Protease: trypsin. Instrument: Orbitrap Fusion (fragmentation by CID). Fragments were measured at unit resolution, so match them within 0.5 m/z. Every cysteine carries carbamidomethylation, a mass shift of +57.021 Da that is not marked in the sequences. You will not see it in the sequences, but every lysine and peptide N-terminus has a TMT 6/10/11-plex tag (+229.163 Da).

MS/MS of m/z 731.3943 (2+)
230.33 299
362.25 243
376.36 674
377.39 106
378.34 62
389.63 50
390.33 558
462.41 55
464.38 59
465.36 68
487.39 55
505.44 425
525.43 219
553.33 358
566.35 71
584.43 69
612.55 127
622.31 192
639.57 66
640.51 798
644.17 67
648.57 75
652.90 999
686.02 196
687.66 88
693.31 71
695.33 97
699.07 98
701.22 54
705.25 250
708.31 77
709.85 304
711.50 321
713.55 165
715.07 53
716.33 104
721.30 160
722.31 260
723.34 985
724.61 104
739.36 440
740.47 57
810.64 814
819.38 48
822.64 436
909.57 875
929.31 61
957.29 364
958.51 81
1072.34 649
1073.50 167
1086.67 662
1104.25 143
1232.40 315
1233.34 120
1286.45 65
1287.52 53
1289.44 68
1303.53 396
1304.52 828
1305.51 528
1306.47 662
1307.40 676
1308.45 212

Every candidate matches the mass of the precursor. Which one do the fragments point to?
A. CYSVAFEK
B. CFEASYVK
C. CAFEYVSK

The peptide is CYSVAFEK (A). Ion matches (b and y): 14 for A, 4 for B and 4 for C.

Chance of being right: 0.99
Peak assignments:
- a(1), 362.25
- y(1), 376.36
- y(1) iso1, 377.39
- b(1), 390.33
- y(2)-H2O, 487.39
- y(2), 505.44
- a(2), 525.43
- b(2), 553.33
- a(3), 612.55
- b(3)-H2O, 622.31
- b(3), 640.51
- b(4)-H2O, 721.30
- precursor-H2O^2, 722.31
- y(4), 723.34
- b(4), 739.36
- b(4) iso1, 740.47
- b(5), 810.64
- y(5), 822.64
- y(6), 909.57
- y(7), 1072.34
- y(7) iso1, 1073.50
- b(7), 1086.67